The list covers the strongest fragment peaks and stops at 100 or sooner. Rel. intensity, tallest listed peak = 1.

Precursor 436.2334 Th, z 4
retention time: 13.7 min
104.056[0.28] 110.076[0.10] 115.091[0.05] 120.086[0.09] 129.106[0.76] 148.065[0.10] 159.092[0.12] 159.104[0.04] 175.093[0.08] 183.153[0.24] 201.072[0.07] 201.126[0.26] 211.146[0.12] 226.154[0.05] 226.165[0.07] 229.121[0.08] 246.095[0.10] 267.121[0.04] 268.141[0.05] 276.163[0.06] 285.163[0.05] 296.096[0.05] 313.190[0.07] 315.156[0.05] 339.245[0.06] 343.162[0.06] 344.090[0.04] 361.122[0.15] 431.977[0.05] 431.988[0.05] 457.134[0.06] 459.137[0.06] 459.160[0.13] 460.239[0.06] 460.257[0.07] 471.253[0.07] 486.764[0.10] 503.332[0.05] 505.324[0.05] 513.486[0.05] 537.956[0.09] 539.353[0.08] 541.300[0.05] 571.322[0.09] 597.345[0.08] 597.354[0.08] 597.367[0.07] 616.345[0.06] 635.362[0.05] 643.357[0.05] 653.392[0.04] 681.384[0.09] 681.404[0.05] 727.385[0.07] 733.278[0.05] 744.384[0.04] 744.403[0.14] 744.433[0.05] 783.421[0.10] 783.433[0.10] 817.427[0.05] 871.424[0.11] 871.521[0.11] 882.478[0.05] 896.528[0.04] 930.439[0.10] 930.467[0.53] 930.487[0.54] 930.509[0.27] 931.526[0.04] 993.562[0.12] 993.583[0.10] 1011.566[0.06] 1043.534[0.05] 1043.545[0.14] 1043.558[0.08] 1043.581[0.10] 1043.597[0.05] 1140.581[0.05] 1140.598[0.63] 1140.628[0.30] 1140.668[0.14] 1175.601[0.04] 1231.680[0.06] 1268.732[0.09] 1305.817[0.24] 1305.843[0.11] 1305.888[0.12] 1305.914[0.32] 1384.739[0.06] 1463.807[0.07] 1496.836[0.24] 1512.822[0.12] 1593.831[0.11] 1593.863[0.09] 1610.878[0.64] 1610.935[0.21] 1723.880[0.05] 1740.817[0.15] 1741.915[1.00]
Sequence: MNDIKPIWQRPSKE, 0.99
Modified residues: none
Formula: C77H124N22O22S
Explained intensity: 35%
Backbone bonds with an ion: 12 of 13
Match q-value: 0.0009
Protein: Endoplasmin (HSP90B1, P14625)
Residues: 336-349
Neutral mass: 1740.904 Da
Order not fixed by the main ion series: P11-S12
Matched peaks:
148.07  y1
276.16  y2
460.24  y4
616.35  y5
744.40  y6
930.49  y7
1043.56  y8
1140.63  y9
1268.73  y10
1496.84  y12
1610.88  y13
246.10  b2
361.12  b3
727.39  y6-NH3
1593.83  y13-NH3
344.09  b3-NH3
681.38  b11-H2O^2
104.06  a1
431.98  prec-NH3^4
1741.92  prec
313.19  PSK internal
339.25  IKP internal
343.16  NDI internal
471.25  WQR internal
159.09  immonium W

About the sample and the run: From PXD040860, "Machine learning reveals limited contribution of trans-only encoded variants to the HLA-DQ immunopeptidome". This one is from Homo sapiens. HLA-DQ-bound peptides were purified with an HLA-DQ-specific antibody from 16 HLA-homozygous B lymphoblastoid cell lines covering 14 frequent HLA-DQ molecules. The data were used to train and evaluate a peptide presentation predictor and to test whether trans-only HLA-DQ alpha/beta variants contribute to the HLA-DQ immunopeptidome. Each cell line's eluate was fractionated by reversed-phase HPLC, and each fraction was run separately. The sample: run type: fraction series; strain: IHW09100; material: HLA-homozygous B lymphoblastoid cells; medium: RPMI with 15% fetal bovine serum and sodium pyruvate; extract: HLA-DQ-bound peptides (SPVL3 antibody affinity eluate); fraction: RP-HPLC fraction 19. Enzyme: none (no digestion step). Run on TripleTOF 5600.